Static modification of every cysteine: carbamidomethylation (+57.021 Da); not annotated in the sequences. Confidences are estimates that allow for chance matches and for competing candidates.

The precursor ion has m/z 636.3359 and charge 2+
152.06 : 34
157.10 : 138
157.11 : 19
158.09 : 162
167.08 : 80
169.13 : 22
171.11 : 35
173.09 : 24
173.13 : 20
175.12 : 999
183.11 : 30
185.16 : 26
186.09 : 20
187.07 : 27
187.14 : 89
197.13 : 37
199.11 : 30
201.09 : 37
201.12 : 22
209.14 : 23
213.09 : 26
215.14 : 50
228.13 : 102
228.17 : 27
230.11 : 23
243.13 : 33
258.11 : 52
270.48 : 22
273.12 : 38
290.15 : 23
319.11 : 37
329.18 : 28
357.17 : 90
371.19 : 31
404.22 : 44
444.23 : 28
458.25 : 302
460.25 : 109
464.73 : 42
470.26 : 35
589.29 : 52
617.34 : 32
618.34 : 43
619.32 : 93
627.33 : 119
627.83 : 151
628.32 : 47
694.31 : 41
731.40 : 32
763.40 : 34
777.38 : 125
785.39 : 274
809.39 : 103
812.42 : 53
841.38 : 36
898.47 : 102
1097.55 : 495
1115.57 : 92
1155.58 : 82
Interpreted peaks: 175.12 [y1] | 1097.55 [b11] | 458.25 [y8 2+] | 785.39 [y7-NH3] | 158.09 [y1-NH3] | 627.83 [p-H2O 2+ 13C] | 157.10 [b2] | 627.33 [p-H2O 2+] | 460.25 [y4] | 898.47 [y8-NH3] | 228.13 [b3] | 1115.57 [y10] | 357.17 [b4] | 1155.58 [y11-NH3] | 812.42 [b8] | 589.29 [y5] | 258.11 [int(GAE)] | 215.14 [int(EL-CO)] | 273.12 [y2-NH3] | 201.09 [int(AE)] | 171.11 [int(LG)] | 470.26 [b5] | 243.13 [int(EL)] | 371.19 [int(GAEL)] | 329.18 [a4] | 187.07 [int(AD)] | 173.09 [int(AE-CO)] | 290.15 [y2] | 157.11 [y1-H2O]
Best candidate: VGAELGREVADR (99%)
Modifications: none | Molecular formula: C52H90N18O19 | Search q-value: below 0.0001 | Organism: Ruegeria pomeroyi | Stretches of unproven order: V1-G2, G6-R7, V9-A10

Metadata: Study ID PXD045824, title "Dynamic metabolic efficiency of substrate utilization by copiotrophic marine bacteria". Species listed for the study: Alteromonas macleodii and Ruegeria pomeroyi DSS-3. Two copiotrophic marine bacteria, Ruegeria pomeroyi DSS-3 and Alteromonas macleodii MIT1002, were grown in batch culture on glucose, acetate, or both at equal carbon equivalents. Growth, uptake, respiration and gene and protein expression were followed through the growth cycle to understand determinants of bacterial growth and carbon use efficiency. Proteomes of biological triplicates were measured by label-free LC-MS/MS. Experimental condition: strain: DSS-3; material: cells; medium: acetate. The proteins had been digested by trypsin. Instrument | Orbitrap Fusion.